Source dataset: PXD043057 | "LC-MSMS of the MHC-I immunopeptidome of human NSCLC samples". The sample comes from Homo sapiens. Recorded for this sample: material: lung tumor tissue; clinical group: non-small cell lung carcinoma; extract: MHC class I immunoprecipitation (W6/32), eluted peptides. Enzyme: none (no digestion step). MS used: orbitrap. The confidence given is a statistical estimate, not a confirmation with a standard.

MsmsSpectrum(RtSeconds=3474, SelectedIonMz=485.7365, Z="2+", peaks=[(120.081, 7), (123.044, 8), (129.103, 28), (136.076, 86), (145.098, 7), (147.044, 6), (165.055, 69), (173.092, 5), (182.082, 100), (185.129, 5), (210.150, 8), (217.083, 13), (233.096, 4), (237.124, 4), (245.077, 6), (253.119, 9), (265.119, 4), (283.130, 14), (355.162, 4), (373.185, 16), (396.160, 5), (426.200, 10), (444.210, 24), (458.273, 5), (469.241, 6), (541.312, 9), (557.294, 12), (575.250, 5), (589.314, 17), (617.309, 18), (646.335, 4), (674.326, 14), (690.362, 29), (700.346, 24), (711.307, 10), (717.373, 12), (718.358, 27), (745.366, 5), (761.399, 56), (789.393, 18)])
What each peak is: 182.082 is y(1) +Y | 253.119 is y(2) +A | 217.083 is b(2) +SE | 373.185 is b(3) +R | 617.309 is b(5) +LM | 718.358 is b(6) +T | 789.393 is b(7) +A | 469.241 is b(4)-NH3 | 700.346 is b(6)-H2O | 589.314 is a(5) | 690.362 is a(6) | 761.399 is a(7) | 145.098 is int(TA-CO) | 173.092 is int(TA) | 233.096 is int(MT) | 136.076 is immonium Y
Proposed sequence: SERLMTAY
Conf.: 0.99
Could also be: none
Mods: none
Chemical formula: C41H67N11O14S
Precursor mass error: -0.5 ppm
Matched intensity: 61%
Bond coverage: 5 of 7
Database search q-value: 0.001
Precursor neutral mass: 969.458 Da